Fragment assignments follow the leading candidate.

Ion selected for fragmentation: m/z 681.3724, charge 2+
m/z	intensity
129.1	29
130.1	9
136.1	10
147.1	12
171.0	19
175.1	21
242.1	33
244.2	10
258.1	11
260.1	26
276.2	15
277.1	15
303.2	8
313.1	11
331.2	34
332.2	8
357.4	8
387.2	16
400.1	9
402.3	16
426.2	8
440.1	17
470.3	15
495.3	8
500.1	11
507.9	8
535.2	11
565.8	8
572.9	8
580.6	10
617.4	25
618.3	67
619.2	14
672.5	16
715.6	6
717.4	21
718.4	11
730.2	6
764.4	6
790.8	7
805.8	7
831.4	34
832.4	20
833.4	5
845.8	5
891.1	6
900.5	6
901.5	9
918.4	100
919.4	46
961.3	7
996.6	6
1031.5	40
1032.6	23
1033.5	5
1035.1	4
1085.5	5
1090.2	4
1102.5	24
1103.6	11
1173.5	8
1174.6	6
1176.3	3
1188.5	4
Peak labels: y1 +R at 175.1, y2 +T at 276.2, y6 at 618.3, y7 +V at 717.4, y8 +N at 831.4, y9 +S at 918.4, y10 +L at 1031.5, y11 +A at 1102.5, y12 +A at 1173.5, b3 +TSA at 260.1, b4 +A at 331.2, y2-H2O at 258.1, y9-H2O at 900.5, y9-NH3 at 901.5, y11-NH3 at 1085.5, b2-H2O at 171.0, b3-H2O at 242.1, b4-H2O at 313.1, b5-H2O at 426.2, a4 at 303.2, p-H2O²⁺ at 672.5, y6+i at 619.2, y7+i at 718.4, y8+i at 832.4, y9+i at 919.4, y10+i at 1032.6, y11+i at 1103.6, y12+i at 1174.6
Best candidate: TSAALSNVGTAITR
Reliability: high
Formula: C56H100N18O21 | Theoretical neutral mass: 1360.7310 Da | Error: -0.6 ppm | Cleavages seen: 9 of 13 | Measured neutral mass: 1360.730 Da | Order not fixed by the main ion series: T1-S2, G9-I12

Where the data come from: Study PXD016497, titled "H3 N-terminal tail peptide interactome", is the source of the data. Source organism: Xenopus laevis. Sample conditions: material: egg extract; extract: biotinylated H3.3 N-terminal tail peptide pull-down, streptavidin beads. For digestion, trypsin was used. Instrument: Orbitrap Fusion; fragmentation: HCD. Fragment m/z values are accurate only to about 0.5.